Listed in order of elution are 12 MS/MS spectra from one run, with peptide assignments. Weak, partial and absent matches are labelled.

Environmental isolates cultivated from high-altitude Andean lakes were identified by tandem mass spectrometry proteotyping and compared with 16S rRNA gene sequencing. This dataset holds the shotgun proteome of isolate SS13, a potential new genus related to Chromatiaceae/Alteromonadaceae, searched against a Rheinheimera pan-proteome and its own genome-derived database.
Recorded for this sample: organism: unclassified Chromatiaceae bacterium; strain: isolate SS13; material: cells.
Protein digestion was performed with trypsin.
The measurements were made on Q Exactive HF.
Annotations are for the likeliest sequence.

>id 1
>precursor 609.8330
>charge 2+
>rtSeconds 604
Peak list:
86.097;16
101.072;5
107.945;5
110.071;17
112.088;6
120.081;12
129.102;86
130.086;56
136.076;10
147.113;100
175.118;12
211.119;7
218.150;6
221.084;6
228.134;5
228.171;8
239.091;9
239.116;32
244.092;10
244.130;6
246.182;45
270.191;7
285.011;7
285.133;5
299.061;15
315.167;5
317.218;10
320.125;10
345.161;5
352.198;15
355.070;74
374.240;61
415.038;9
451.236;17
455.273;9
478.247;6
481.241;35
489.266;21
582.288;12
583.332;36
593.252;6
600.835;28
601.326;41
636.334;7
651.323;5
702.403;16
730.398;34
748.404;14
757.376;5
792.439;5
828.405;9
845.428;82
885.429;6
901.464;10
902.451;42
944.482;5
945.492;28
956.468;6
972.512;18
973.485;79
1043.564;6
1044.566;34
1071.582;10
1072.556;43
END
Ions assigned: 86.097 [Imm-L/I] | 101.072 [Imm-Q] | 112.088 [Imm-R-NH3] | 120.081 [Imm-F] | 129.102 [y1-H2O] | 130.086 [y1-NH3] | 147.113 [y1] | 228.134 [int(IN)] | 228.171 [y2-H2O] | 244.092 [int(N(deam)GA)] | 246.182 [y2] | 270.191 [b2] | 317.218 [y3] | 320.125 [int(FN(deam)G)] | 374.240 [y4] | 455.273 [b4] | 489.266 [y5] | 583.332 [b5] | 600.835 [parent-H2O²⁺] | 601.326 [parent-NH3²⁺] | 636.334 [y6] | 702.403 [a6] | 730.398 [b6] | 828.405 [b7-NH3] | 845.428 [b7] | 885.429 [b8-NH3] | 902.451 [b8] | 945.492 [a9] | 956.468 [b9-NH3] | 973.485 [b9] | 1044.566 [a10] | 1072.556 [b10]
Interpretation: RINAQFN(deam)GAVK, probability 99%

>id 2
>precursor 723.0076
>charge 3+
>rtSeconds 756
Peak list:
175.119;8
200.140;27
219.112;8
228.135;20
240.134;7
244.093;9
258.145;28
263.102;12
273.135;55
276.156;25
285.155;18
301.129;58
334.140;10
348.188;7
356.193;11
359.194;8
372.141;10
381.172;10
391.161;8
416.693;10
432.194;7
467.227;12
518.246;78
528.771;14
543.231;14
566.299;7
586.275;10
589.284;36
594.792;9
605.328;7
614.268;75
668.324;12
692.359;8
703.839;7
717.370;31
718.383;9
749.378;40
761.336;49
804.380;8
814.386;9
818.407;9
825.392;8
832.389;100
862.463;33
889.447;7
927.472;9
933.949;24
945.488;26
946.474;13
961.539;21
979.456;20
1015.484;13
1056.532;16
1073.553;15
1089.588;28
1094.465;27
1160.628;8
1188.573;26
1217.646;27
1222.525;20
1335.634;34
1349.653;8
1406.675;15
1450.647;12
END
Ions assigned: 200.140 [int(KA)] | 219.112 [int(AF)] | 244.093 [int(DQ)] | 258.145 [y2-H2O] | 263.102 [int(FD)] | 273.135 [a2] | 276.156 [y2] | 301.129 [b2] | 334.140 [int(AFD)] | 359.194 [y6²⁺] | 372.141 [int(P(ox)EE)] | 381.172 [b7²⁺] | 391.161 [int(FDQ)] | 416.693 [b8²⁺] | 518.246 [y4] | 528.771 [y9-NH3²⁺] | 543.231 [b5] | 586.275 [y10-NH3²⁺] | 589.284 [y5] | 594.792 [y10²⁺] | 614.268 [b6] | 668.324 [y11²⁺] | 703.839 [y12²⁺] | 717.370 [y6] | 761.336 [b7] | 804.380 [y14-NH3²⁺] | 814.386 [y7-H2O] | 825.392 [b15²⁺] | 927.472 [y8-H2O] | 933.949 [y17²⁺] | 945.488 [y8] | 979.456 [b9] | 1015.484 [y18²⁺] | 1056.532 [y9-NH3] | 1073.553 [y9] | 1094.465 [b10] | 1188.573 [y10] | 1222.525 [b11] | 1406.675 [y12] | 1450.647 [b13]
Interpretation: HYGGQAFAFDQIDKAP(ox)EEK, probability 75%

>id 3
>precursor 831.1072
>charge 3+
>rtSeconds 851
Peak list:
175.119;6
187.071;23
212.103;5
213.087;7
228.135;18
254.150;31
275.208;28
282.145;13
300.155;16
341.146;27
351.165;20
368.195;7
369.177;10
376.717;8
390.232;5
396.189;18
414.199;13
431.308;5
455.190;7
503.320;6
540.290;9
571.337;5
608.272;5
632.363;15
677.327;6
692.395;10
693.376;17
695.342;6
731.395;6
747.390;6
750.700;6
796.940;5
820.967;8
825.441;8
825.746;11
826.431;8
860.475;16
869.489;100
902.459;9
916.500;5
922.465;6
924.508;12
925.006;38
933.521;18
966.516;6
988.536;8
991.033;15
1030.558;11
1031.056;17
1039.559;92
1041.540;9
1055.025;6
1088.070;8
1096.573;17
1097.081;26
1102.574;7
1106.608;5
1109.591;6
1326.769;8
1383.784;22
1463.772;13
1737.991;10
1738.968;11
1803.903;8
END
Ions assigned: 187.071 [b2] | 212.103 [int(NP)] | 213.087 [int(PD)] | 228.135 [int(IN)] | 254.150 [int(VGP)] | 275.208 [y2] | 282.145 [b3-H2O] | 300.155 [b3] | 341.146 [int(PDQ)] | 390.232 [y3] | 396.189 [b4-H2O] | 414.199 [b4] | 455.190 [int(NPDQ)] | 503.320 [y4] | 608.272 [b6-H2O] | 632.363 [y5] | 692.395 [y12²⁺] | 731.395 [y20³⁺] | 747.390 [y6] | 820.967 [y15²⁺] | 825.441 [parent-NH3³⁺] | 860.475 [y7] | 869.489 [y16²⁺] | 924.508 [y17-H2O²⁺] | 925.006 [y17-NH3²⁺] | 933.521 [y17²⁺] | 988.536 [y8] | 991.033 [y18²⁺] | 1030.558 [y19-H2O²⁺] | 1031.056 [y19-NH3²⁺] | 1039.559 [y19²⁺] | 1088.070 [y20-NH3²⁺] | 1096.573 [y20²⁺] | 1097.081 [y20²⁺ M+1] | 1326.769 [y11] | 1383.784 [y12] | 1737.991 [y16]
Interpretation: EGINPDQPGTVGPIKQLDELN(deam)KK, probability 99%

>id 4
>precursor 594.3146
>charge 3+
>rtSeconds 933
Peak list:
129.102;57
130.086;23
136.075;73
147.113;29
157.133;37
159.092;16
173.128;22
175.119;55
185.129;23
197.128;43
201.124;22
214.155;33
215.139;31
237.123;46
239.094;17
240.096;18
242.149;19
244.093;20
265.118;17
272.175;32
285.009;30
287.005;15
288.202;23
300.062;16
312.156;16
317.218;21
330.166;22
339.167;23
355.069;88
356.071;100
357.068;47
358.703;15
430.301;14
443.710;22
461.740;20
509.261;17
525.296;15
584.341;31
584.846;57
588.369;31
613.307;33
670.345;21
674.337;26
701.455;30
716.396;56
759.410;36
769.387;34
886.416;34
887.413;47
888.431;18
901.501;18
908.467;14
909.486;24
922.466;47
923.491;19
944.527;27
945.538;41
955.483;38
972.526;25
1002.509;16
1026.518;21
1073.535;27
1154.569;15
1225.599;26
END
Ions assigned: 159.092 [Imm-W] | 173.128 [a2] | 175.119 [y1] | 201.124 [b2] | 288.202 [y2] | 312.156 [b3-H2O] | 330.166 [b3] | 613.307 [y10²⁺] | 674.337 [b12-NH3²⁺] | 769.387 [y6] | 955.483 [y7] | 1026.518 [y8] | 1154.569 [y9] | 1225.599 [y10]
Interpretation: LSELIAQAWHTNEIR, probability 99%

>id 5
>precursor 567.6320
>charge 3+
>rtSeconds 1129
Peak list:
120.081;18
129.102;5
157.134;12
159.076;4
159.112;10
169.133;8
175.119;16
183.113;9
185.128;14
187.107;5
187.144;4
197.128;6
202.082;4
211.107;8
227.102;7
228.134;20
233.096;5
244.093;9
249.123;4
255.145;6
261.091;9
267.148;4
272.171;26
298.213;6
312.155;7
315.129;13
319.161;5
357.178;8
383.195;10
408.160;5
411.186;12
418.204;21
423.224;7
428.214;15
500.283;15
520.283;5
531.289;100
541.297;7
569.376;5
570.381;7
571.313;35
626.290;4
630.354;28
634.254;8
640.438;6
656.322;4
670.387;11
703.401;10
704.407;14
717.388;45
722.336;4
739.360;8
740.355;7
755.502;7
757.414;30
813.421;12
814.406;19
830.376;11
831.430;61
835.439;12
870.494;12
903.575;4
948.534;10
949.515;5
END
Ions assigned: 120.081 [Imm-F] | 175.119 [y1] | 233.096 [a2] | 255.145 [y2-NH3] | 261.091 [b2] | 272.171 [y2] | 408.160 [b3] | 423.224 [int(PEPV)] | 500.283 [y4] | 571.313 [y5] | 634.254 [b5] | 670.387 [y6] | 757.414 [y7] | 830.376 [b7] | 870.494 [y8]
Interpretation: MEFPEPVISVAVEPR as its M+1 isotope, probability 99%

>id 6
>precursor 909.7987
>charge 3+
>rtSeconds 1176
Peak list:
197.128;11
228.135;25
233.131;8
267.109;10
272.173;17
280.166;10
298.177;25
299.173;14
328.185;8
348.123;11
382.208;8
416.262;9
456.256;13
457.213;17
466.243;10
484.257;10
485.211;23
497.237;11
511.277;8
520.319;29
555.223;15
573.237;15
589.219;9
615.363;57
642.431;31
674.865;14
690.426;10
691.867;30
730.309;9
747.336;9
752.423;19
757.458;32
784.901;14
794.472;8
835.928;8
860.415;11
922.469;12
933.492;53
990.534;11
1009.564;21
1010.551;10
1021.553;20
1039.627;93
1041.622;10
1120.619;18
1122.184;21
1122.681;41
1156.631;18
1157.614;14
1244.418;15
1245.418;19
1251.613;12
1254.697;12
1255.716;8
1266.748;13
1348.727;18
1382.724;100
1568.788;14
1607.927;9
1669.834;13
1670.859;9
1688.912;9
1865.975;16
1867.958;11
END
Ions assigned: 228.135 [b2] | 272.173 [y2] | 280.166 [int(PVT-H2O)] | 298.177 [int(PVT)] | 299.173 [b3] | 348.123 [int(AEM(ox))] | 382.208 [b4-H2O] | 484.257 [int(PVTW)] | 615.363 [y5] | 691.867 [y12²⁺] | 730.309 [b7-NH3] | 747.336 [b7] | 752.423 [y6] | 784.901 [y13²⁺] | 860.415 [b8] | 933.492 [y16²⁺] | 1009.564 [y9] | 1156.631 [y10] | 1382.724 [y12] | 1865.975 [y16]
Interpretation: LNATAEM(ox)IPVTWPEFGSLHPFVPR as its M+2 isotope, probability 99%

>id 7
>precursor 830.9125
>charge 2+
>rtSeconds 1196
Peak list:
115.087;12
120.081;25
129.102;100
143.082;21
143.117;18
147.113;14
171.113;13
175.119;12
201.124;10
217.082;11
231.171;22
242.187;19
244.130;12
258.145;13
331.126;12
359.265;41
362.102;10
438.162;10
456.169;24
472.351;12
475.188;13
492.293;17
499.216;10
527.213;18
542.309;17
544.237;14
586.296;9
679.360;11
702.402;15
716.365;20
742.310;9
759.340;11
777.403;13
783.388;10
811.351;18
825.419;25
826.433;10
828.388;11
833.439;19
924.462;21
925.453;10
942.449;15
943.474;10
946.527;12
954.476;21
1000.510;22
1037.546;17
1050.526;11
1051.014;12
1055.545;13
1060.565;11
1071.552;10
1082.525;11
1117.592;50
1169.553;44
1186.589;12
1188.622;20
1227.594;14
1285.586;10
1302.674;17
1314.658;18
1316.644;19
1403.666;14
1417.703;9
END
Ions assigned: 115.087 [a2] | 143.082 [b2] | 231.171 [y2] | 244.130 [b3] | 331.126 [int(TDN)] | 359.265 [y3] | 362.102 [int(MDD)] | 456.169 [b5-NH3] | 472.351 [y4] | 475.188 [int(LMDD)] | 527.213 [b6-NH3] | 544.237 [b6] | 702.402 [y6] | 811.351 [b9-NH3] | 828.388 [b9] | 833.439 [y7] | 946.527 [y8] | 1060.565 [y9] | 1117.592 [y10] | 1188.622 [y11] | 1302.674 [y12] | 1417.703 [y13]
Interpretation: AATDNAGNLMDDLKLV, probability 99%

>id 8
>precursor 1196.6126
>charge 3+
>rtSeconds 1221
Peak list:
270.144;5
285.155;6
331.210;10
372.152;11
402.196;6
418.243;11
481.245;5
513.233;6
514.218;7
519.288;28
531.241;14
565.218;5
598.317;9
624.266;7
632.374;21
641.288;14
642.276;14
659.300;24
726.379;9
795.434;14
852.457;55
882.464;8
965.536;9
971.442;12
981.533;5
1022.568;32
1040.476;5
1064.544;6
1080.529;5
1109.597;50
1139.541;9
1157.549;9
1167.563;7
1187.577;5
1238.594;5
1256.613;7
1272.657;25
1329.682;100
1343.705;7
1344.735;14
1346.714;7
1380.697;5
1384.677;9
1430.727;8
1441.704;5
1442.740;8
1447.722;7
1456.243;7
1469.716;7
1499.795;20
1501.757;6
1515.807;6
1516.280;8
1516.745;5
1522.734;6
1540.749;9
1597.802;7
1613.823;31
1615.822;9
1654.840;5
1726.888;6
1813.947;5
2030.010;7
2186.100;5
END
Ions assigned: 270.144 [b3-H2O] | 285.155 [int(VQG)] | 372.152 [int(NEQ)] | 402.196 [b4] | 513.233 [b5-H2O] | 514.218 [b5-NH3] | 531.241 [b5] | 641.288 [b6-H2O] | 642.276 [b6-NH3] | 659.300 [b6] | 971.442 [b10] | 1040.476 [b11-H2O] | 1064.544 [y21-NH3²⁺] | 1139.541 [b12-H2O] | 1157.549 [b12] | 1238.594 [b13-H2O] | 1256.613 [b13] | 1343.705 [y27²⁺] | 1384.677 [b14] | 1441.704 [b15] | 1597.802 [y16-H2O] | 1615.822 [y16]
Interpretation: SSINEQPGSASVVQGISESINGIGYSGIGYITSSVK as its M+2 isotope, probability 90%

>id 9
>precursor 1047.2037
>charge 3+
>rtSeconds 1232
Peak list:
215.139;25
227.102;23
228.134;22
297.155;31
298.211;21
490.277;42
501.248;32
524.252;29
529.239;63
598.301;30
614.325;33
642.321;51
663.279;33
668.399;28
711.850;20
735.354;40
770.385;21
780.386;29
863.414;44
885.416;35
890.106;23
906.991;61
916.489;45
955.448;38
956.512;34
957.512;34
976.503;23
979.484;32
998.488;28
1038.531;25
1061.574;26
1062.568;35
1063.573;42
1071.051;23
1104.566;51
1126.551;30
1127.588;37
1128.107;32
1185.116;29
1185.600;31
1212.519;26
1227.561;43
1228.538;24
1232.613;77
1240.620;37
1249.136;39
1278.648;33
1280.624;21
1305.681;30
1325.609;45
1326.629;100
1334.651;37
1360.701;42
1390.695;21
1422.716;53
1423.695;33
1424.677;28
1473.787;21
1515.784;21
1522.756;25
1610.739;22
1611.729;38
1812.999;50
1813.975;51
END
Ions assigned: 227.102 [int(PE)] | 228.134 [int(IN)] | 501.248 [a4] | 529.239 [b4] | 598.301 [y4] | 614.325 [a5] | 642.321 [b5] | 735.354 [y5] | 770.385 [b6] | 863.414 [y6] | 885.416 [b7] | 906.991 [y14²⁺] | 956.512 [y15²⁺] | 976.503 [y7] | 998.488 [b8] | 1062.568 [y17-NH3²⁺] | 1071.051 [y17²⁺] | 1104.566 [y8] | 1127.588 [y18²⁺] | 1185.116 [y19²⁺] | 1227.561 [b10] | 1232.613 [y9] | 1240.620 [y20-NH3²⁺] | 1249.136 [y20²⁺] | 1305.681 [y21²⁺] | 1326.629 [b11] | 1360.701 [y10] | 1422.716 [y23-H2O²⁺] | 1423.695 [b12] | 1473.787 [y11] | 1812.999 [y14]
Interpretation: LYDHIQDINDVPELLKQQIQHFFER as its M+1 isotope, probability 99%

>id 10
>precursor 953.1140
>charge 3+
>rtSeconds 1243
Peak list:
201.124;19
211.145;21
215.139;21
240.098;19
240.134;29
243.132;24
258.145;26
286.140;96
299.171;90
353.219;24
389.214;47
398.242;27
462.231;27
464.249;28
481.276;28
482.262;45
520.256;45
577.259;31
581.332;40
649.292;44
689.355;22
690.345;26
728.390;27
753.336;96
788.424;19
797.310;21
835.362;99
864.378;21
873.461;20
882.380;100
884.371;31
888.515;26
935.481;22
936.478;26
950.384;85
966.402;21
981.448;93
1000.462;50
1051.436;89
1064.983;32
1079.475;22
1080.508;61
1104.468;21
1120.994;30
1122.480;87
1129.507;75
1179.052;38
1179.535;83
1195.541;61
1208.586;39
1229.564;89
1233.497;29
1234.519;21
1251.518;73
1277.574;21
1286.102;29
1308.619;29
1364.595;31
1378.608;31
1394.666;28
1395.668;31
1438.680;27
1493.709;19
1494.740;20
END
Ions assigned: 240.098 [b2-H2O] | 462.231 [y4] | 649.292 [b5] | 689.355 [y6] | 788.424 [y7] | 935.481 [y8] | 966.402 [b8] | 1079.475 [b9]
Interpretation: EQEVYMGEIPLMTENGTFVINGTER, probability 80%

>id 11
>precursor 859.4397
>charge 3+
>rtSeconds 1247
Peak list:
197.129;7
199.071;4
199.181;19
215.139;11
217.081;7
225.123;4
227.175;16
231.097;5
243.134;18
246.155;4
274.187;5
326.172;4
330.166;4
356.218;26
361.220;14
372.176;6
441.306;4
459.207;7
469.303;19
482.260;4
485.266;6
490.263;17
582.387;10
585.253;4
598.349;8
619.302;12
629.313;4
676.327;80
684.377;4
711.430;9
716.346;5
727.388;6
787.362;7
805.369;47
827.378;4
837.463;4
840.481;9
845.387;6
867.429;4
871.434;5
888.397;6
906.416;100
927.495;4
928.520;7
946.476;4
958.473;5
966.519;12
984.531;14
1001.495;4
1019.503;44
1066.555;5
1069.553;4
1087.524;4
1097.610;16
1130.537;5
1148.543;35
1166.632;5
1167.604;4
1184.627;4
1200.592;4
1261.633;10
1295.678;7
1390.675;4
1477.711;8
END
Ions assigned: 197.129 [int(IT-H2O)] | 199.071 [int(ES-H2O)] | 199.181 [a2] | 215.139 [int(IT)] | 217.081 [int(ES)] | 225.123 [int(IE-H2O)] | 227.175 [b2] | 231.097 [int(TE)] | 243.134 [int(IE)] | 274.187 [y2] | 330.166 [int(ISE)] | 356.218 [b3] | 361.220 [y3] | 372.176 [int(LEE)] | 441.306 [a4] | 459.207 [int(LEES)] | 469.303 [b4] | 490.263 [y4] | 582.387 [b5] | 619.302 [y5] | 676.327 [y6] | 711.430 [b6] | 787.362 [y7-H2O] | 805.369 [y7] | 840.481 [b7] | 906.416 [y8] | 966.519 [b9-H2O] | 984.531 [b9] | 1001.495 [y9-H2O] | 1019.503 [y9] | 1097.610 [b10] | 1130.537 [y10-H2O] | 1148.543 [y10] | 1166.632 [b11-H2O] | 1261.633 [y11] | 1295.678 [b12-H2O] | 1390.675 [y12] | 1477.711 [y13]
Interpretation: LIELLEESGISELEITEGEESVR as its M+2 isotope, probability 99%

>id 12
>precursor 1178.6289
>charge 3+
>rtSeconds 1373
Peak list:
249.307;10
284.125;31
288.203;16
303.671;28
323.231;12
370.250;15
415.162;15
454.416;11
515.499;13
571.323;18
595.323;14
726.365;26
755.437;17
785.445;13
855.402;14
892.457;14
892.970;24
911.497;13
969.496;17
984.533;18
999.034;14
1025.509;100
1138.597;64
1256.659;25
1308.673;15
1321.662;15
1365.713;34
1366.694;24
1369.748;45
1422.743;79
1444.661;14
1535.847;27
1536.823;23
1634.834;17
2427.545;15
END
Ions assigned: 595.323 [y5] | 726.365 [y6] | 855.402 [y7] | 1025.509 [y9] | 1138.597 [y10] | 1308.673 [y12] | 1365.713 [y13] | 1422.743 [y14] | 1535.847 [y15]
Interpretation: VIDSTGALELKDIP(ox)GEMLVLGGGIIGLEMGTVYR as its M+1 isotope, probability 65% or VIDSTGALELKDIPGEM(ox)LVLGGGIIGLEMGTVYR as its M+1 isotope, probability 25%
These differ only in where the modification sits.